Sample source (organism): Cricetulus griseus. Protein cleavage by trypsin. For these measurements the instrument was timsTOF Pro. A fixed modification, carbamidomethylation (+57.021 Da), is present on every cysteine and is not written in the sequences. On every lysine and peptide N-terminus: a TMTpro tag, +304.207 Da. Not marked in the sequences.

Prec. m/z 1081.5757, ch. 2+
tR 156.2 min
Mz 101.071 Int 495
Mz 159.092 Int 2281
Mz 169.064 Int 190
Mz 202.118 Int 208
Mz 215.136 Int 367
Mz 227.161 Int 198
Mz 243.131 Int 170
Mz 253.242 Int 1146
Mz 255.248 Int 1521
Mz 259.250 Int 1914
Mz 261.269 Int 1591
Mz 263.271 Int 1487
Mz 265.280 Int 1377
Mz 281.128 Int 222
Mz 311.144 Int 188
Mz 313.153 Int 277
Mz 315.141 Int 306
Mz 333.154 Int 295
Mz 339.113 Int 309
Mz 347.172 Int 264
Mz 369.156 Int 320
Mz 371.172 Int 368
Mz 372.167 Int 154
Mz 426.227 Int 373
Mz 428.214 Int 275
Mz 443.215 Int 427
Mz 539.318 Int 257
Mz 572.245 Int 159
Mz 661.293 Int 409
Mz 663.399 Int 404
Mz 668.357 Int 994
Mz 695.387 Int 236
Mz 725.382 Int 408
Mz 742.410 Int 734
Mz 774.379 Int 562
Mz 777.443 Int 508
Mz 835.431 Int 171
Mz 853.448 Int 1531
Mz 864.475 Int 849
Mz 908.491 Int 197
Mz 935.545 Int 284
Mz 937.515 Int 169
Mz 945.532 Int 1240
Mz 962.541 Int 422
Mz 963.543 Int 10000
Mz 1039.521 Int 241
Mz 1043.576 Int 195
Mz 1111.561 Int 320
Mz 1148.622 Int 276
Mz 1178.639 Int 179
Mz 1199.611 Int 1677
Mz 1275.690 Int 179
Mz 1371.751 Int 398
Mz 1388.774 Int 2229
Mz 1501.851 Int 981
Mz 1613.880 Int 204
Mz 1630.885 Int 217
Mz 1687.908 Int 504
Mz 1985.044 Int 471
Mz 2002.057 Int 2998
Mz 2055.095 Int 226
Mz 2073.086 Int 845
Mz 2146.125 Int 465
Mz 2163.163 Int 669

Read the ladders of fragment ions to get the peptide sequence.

Precursor at m/z 1081.5757 and 2+, hence neutral mass 2161.137 Da.

y series, C-terminal end first, starting from the mass of water plus a proton (19.018):
y? 347.172: +328.154 = a stretch that the mass alone does not identify
y? 661.293: +314.121 = a gap that could be Q + W
y? 774.379: +113.086 = L/I
y? 1199.611: +425.232 = a stretch that the mass alone does not identify
Delta mass, final y ion to intact peptide (MH+): 962.53 = a stretch that the mass alone does not identify

Beginning at a proton (1.007), read the b ions from the N-terminus:
b? 663.399: +662.392 = a stretch that the mass alone does not identify
b? 777.443: +114.044 = N
b? 864.475: +87.032 = S
b? 963.543: +99.068 = V
b? 1275.690: +312.147 = a stretch that the mass alone does not identify
b? 1388.774: +113.084 = L/I
b? 1501.851: +113.077 = L/I
b? 1630.885: +129.034 = E
b? 1687.908: +57.023 = G
b? 2002.057: +314.149 = a gap that could be Q + W
b? 2073.086: +71.029 = A
What is left from the last b ion to MH+ less water: 71.05 = A

From b 1687.908, y 347.172 and the neutral mass: 128.07 = Q
From b 2002.057, y 347.172 and the neutral mass: 186.08 = W

These steps get as far as <gap 662.392>NSV<gap 312.147>LLEGQWAA, leaving the gaps open. Any L could be I.

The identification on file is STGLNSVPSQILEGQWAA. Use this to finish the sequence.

Gap 662.392 -> (tmtpro)-STGL (662.392)
Gap 312.147 -> PSQ (312.143)
Calculated mass 2161.134 Da; observed 2161.137 Da.

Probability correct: 99%
Explained peaks:
  101.071 imm(Q)
  159.092 imm(W)
  313.153 internal PSQ
  347.172 y3
  372.167 internal GQW
  428.214 internal LEGQ
  539.318 internal PSQIL
  661.293 y6
  663.399 b4
  668.357 internal PSQILE
  774.379 y7
  777.443 b5
  864.475 b6
  935.545 a7
  945.532 b7-H2O
  963.543 b7
  1043.576 b8-NH3
  1199.611 y11
  1275.690 b10
  1371.751 b11-NH3
  1388.774 b11
  1501.851 b12
  1613.880 b13-NH3
  1630.885 b13
  1687.908 b14
  1985.044 b16-NH3
  2002.057 b16
  2055.095 b17-H2O
  2073.086 b17